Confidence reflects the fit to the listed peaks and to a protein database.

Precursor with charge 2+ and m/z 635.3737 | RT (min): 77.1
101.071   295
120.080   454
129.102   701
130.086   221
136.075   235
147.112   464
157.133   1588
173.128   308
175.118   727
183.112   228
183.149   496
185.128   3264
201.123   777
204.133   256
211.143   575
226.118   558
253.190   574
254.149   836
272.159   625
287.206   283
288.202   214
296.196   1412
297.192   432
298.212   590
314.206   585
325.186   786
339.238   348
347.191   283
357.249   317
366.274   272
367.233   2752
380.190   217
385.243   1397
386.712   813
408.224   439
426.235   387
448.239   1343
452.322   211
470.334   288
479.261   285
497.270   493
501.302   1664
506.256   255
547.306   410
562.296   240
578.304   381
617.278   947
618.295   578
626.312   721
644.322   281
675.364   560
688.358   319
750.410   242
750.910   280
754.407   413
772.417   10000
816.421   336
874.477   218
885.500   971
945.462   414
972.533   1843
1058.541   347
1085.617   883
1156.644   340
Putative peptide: IALSLPGAVTAEK
Estimated confidence: confident
Also possible: n/a
Molecular formula: C57H100N14O18 | Monoisotopic mass: 1268.7340 Da | Intensity explained: 74% | Taxon: Vibrio cholerae | Measured neutral mass: 1268.733 Da | Order taken from the database: G7-A8, A11-E12
Ion assignments:
y1+	147.112
y3+	347.191
y4+	448.239
y5+	547.306
y7+	675.364
y8+	772.417
y8++	386.712
y9+	885.500
y10+	972.533
y11+	1085.617
y12+	1156.644
b2+	185.128
b3+	298.212
b4+	385.243
y1-H2O+	129.102
y1-NH3+	130.086
y8-H2O+	754.407
b4-H2O+	367.233
a2+	157.133
a4+	357.249
LS-CO internal	173.128
LS-H2O internal	183.112
LP-CO internal	183.149
LS internal	201.123
LP internal	211.143
PGA internal	226.118
ALS-H2O internal	254.149
ALS internal	272.159
LSL-H2O internal	296.196
LSL internal	314.206
PGAV internal	325.186
PGAVT internal	426.235
PGAVTA internal	497.270

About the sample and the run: This sample is of Vibrio cholerae O1 biovar El Tor str. N16961 origin. Experimental condition: material: cell lysate immunoprecipitate; genotype: wild type with SPA-tagged vcdP over-expression plasmid; treatment: anti-FLAG pull-down; medium: LB; time: mid-log phase. The digestion used trypsin. Which instrument and fragmentation? Q Exactive Plus and HCD.